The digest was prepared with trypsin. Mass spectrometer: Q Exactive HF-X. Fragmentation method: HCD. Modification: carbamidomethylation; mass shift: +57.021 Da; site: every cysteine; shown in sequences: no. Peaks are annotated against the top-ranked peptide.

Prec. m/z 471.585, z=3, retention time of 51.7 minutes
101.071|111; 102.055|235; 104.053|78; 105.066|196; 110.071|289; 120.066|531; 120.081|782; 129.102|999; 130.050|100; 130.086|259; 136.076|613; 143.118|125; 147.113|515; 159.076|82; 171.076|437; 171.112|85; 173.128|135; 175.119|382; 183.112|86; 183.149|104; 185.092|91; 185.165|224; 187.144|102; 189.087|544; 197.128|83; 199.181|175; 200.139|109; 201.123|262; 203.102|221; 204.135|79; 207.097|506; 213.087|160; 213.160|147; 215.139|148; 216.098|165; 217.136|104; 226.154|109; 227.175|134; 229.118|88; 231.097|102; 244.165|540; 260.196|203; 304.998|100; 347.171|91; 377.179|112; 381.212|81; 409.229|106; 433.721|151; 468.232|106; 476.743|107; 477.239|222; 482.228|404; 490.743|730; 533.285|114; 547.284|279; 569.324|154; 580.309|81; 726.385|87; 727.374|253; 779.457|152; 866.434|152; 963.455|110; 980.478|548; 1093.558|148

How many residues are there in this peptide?
Residues: 13.

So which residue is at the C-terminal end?
T, threonine.

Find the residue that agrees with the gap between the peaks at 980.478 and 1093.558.
The residue matching the gap of 113.080 is leucine or isoleucine (L/I), residue mass 113.084.

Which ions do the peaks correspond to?
y1-H2O 102.055 | immonium H 110.071 | y1 120.066 | y2-H2O 189.087 | y2 207.097 | b7^2+ 377.179 | b8^2+ 433.721 | b9-NH3^2+ 482.228 | b9^2+ 490.743 | b10^2+ 547.284 | b8 866.434 | b9-NH3 963.455 | b9 980.478 | b10 1093.558

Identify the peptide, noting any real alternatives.
KLSHGDDLNIIST (confidence 99%)